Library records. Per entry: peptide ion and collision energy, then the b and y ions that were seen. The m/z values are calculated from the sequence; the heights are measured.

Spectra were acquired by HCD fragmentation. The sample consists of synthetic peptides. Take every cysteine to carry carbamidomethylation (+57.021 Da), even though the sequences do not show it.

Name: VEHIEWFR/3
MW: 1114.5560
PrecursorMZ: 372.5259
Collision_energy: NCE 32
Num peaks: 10
175.12 48 y1
322.19 49 y2
366.18 45 b3
444.23 35 y6++
479.26 5 b4
508.27 74 y3
508.75 5 y7++
608.30 4 b5
637.31 89 y4
750.39 100 y5

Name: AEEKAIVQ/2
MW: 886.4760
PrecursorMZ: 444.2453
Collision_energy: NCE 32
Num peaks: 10
147.08 100 y1
201.09 25 b2
246.14 21 y2
330.13 7 b3
458.22 15 b4
529.26 38 b5
558.36 5 y5
642.35 35 b6
687.40 16 y6
741.41 9 b7

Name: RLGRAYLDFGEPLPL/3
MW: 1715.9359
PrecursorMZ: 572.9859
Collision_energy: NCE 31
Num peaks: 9
132.10 1 y1
229.15 100 y2
473.27 25 b8++
546.80 2 b9++
575.31 5 b10++
625.36 2 y6
639.83 39 b11++
688.36 30 b12++
744.90 84 b13++

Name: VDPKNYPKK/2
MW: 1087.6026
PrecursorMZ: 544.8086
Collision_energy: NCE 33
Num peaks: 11
147.11 18 y1
215.10 11 b2
275.21 5 y2
372.26 12 y3
389.23 5 y6++
437.76 100 y7++
495.27 8 y8++
535.32 6 y4
649.37 18 y5
777.46 10 y6
874.51 28 y7